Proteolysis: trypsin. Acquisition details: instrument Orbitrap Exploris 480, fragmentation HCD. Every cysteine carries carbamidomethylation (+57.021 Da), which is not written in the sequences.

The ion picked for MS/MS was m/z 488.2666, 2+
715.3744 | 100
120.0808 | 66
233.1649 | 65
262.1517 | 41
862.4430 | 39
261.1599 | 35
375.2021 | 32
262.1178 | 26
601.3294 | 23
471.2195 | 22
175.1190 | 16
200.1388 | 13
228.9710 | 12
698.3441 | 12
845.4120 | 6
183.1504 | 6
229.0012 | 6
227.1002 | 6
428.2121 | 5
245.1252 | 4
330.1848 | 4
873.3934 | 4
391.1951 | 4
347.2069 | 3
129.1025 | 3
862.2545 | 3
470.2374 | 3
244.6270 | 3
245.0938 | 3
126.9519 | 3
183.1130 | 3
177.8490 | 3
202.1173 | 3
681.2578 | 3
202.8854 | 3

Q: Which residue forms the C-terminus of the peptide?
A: R, arginine.

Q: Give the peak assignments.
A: 175.1190 y1, 262.1517 y2, 391.1951 y3, 244.6270 y4^2, 601.3294 y5, 715.3744 y6, 862.4430 y7, 261.1599 b2, 375.2021 b3, 245.1252 y2-17, 470.2374 y4-18, 471.2195 y4-17, 698.3441 y6-17, 845.4120 y7-17, 233.1649 a2, 347.2069 a3, 262.1178 internal FN, 120.0808 imm. F

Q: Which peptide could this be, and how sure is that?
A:
1. IFNIPESR - 0.99